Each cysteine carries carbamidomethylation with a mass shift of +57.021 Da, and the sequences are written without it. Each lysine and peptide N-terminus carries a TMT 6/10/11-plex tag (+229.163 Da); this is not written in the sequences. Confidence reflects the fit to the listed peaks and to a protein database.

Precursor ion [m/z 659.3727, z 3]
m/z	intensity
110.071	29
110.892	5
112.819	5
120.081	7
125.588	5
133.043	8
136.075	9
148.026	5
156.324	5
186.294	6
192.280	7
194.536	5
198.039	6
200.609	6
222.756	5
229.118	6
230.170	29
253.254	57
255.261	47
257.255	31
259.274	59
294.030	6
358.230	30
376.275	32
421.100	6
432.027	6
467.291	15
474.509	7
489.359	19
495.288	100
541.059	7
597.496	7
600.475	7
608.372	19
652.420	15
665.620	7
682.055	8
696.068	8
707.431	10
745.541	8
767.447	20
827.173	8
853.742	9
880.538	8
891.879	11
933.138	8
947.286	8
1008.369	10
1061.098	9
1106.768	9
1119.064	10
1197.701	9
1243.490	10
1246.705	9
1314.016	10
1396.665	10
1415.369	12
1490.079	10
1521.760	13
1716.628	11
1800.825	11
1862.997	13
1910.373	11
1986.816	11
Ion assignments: y1 at 376.275; y2 at 489.359; y3 at 652.420; y4 at 767.447; y5 at 880.538; b2 at 358.230; b3 at 495.288; b4 at 608.372; a3 at 467.291; H immonium at 110.071; C(cam) immonium at 133.043; Y immonium at 136.075; tag ion at 230.170
Peptide call: GAHICNTLIDYIK
Match confidence: 0.99
Mods: only the fixed ones | Explained intensity: 37% | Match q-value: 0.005 | Measured neutral mass: 1975.096 Da

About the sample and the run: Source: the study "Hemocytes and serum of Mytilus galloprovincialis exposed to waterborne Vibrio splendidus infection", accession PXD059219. The origin of the sample is Mytilus galloprovincialis. Conditions of this sample: run type: fraction series; material: hemocytes; tmt mix: 5 control and 5 Vibrio splendidus infected pools; fraction: high pH fraction 7. Protease for the digest: trypsin. Run on LTQ Orbitrap Elite.